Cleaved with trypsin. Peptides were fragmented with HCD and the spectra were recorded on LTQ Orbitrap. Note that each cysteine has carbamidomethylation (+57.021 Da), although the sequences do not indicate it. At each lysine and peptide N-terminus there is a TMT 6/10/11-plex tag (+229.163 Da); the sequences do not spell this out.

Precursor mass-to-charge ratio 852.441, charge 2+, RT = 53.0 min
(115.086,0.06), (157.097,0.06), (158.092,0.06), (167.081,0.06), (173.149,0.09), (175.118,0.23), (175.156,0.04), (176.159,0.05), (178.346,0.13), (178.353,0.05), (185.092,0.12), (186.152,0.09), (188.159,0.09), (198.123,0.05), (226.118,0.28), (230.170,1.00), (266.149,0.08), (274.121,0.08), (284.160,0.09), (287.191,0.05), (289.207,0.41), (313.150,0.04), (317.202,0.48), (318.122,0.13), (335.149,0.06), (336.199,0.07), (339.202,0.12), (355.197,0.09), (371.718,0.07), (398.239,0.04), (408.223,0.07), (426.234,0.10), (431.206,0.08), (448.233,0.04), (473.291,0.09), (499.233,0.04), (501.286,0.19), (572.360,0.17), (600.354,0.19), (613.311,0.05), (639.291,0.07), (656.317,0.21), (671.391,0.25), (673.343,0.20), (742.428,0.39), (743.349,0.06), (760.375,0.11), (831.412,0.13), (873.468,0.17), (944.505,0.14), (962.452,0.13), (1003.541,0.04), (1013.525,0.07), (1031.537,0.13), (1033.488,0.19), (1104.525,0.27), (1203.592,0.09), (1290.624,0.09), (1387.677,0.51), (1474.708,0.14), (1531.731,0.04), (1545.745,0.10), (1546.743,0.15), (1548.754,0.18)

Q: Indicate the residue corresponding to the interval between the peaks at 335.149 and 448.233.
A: The residue mass of leucine or isoleucine (L/I) is 113.084, which matches the gap of 113.084.

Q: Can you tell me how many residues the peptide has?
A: 14 residues in total.

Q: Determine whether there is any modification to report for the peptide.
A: No modifications to list.

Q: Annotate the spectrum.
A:
* 175.12 = y1
* 335.15 = y2
* 448.23 = y3
* 673.34 = y5
* 760.38 = y6
* 831.41 = y7
* 962.45 = y8
* 1033.49 = y9
* 1104.53 = y10
* 1203.59 = y11
* 1290.62 = y12
* 1387.68 = y13
* 317.20 = b1
* 501.29 = b3
* 600.35 = b4
* 671.39 = b5
* 742.43 = b6
* 873.47 = b7
* 944.51 = b8
* 1031.54 = b9
* 158.09 = y1-NH3
* 318.12 = y2-NH3
* 431.21 = y3-NH3
* 656.32 = y5-NH3
* 743.35 = y6-NH3
* 1013.53 = b9-H2O
* 289.21 = a1
* 473.29 = a3
* 572.36 = a4
* 1003.54 = a9
* 157.10 = internal-PS-CO
* 167.08 = internal-PS-H2O
* 185.09 = internal-PS
* 198.12 = internal-PQ-CO
* 226.12 = internal-PQ
* 266.15 = internal-PSV-H2O
* 274.12 = internal-LC
* 284.16 = internal-PSV
* 313.15 = internal-SPQ
* 339.20 = internal-PQL
* 355.20 = internal-PSVA
* 426.23 = internal-SPQL
* 499.23 = internal-PQLC
* 230.17 = intact tag

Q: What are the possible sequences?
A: SPSVAAMASPQLCR (0.99)

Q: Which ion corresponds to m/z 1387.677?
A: Peak at m/z 1387.677, assigned y13: the last 13 residues (PSVAAMASPQLCR), charge 1+.

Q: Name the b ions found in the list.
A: b1, b3, b4, b5, b6, b7, b8 and b9.

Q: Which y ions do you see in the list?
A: y1, y2, y3, y5, y6, y7, y8, y9, y10, y11, y12 and y13.